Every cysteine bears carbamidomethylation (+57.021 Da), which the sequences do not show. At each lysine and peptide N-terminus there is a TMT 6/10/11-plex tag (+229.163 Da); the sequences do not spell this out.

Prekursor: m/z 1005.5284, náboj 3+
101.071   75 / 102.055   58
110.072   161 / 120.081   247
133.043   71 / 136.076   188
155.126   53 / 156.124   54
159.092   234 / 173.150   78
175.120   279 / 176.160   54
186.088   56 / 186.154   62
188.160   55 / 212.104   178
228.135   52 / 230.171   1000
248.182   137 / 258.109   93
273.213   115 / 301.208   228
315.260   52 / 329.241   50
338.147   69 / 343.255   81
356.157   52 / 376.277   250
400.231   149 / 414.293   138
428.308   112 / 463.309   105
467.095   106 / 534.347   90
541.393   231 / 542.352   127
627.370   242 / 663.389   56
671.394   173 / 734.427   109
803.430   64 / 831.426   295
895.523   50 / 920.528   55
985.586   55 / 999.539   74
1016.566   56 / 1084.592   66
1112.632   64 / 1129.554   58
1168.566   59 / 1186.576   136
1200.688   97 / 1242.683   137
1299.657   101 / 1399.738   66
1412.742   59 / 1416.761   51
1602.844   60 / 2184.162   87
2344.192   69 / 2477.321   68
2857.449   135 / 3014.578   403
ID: ALQECPNSGILWSEAIFLEARPQR, 99%
Modified residues: only the fixed ones; Molecular formula: C131[13C]4H213N36[15N]O39S; Precursor error: -0.4 ppm; Cleavages seen: 15 of 23; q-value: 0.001
Fragment ions: 230.17 [cleaved tag], 3014.58 [precursor], 831.43 [b5], 175.12 [y1], 120.08 [F immonium], 627.37 [y5], 159.09 [W immonium], 301.21 [b1], 212.10 [int(PN)], 671.39 [b4], 400.23 [y3], 414.29 [b2], 1186.58 [b9], 542.35 [b3], 273.21 [a1], 1299.66 [b10], 1200.69 [y10], 258.11 [int(QE)], 2184.16 [y19], 101.07 [Q immonium], 133.04 [C(cam) immonium], 2344.19 [y20], 1399.74 [y12-NH3], 1112.63 [y9-NH3], 803.43 [a5], 1602.84 [y13], 1412.74 [b11], 1168.57 [b9-H2O], 102.06 [E immonium], 1129.55 [b8], 1016.57 [y8], 356.16 [int(PNSG)], 1416.76 [y12]

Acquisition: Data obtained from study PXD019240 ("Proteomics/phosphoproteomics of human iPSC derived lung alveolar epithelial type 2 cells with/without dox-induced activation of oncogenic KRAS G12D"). The sample is from Homo sapiens. The sample: strain: iPSC line with NKX2-1 GFP and SFTPC tdTomato reporters; material: iPSC-derived alveolar epithelial type 2 cells; genotype: doxycycline-inducible KRAS G12D in AAVS1; extract: whole proteome; tmt mix: doxycycline vs vehicle. Protease used: trypsin. Measurements were performed with Q Exactive HF-X as the instrument. Where isotope peaks gave a fragment's charge, it was converted to its singly charged m/z.